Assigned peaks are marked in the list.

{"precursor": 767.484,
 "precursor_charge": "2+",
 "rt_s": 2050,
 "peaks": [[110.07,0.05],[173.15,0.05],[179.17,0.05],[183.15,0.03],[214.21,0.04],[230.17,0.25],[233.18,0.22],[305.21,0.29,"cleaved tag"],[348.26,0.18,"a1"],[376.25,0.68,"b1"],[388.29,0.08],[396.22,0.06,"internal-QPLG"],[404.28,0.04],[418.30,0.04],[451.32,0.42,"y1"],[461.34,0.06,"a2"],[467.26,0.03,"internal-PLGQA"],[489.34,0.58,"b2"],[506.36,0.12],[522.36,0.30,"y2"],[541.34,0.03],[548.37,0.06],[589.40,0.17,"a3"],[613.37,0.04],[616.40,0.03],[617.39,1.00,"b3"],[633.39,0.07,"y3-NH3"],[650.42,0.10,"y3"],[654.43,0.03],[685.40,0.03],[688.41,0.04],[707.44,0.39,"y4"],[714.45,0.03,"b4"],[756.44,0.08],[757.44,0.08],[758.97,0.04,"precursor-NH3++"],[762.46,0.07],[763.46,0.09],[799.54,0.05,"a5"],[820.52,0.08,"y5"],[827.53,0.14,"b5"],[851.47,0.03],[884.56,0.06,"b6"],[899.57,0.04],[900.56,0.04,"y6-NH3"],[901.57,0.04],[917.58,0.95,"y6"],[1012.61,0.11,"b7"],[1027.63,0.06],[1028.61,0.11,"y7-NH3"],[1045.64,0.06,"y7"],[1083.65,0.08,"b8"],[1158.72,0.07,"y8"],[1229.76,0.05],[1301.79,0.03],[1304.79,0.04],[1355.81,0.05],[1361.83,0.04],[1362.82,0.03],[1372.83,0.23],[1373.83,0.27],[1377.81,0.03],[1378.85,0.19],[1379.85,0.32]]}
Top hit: [+304.2071]-ALQPLGQAK[+304.2071]
Estimated confidence: very high
Modifications: a TMTpro tag on the N-terminus and a TMTpro tag on K9 | Elemental formula: C57[13C]14H122N14[15N]4O18 | Calculated monoisotopic mass: 1532.9536 Da | Intensity explained: 67% | Bonds covered: 8 of 8 | Organism: Homo sapiens | Observed mass: 1532.953 Da | Specificity: one end was not made by the enzyme

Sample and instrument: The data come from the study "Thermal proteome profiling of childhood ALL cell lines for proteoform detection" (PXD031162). The sample was prepared from Homo sapiens. Conditions of this sample: material: cells; health: childhood B cell precursor acute lymphoblastic leukemia; extract: soluble protein after heat treatment; fraction: 56. Protein digestion was performed with trypsin. Mass spectrometer: Q Exactive HF. Fragmentation method: HCD.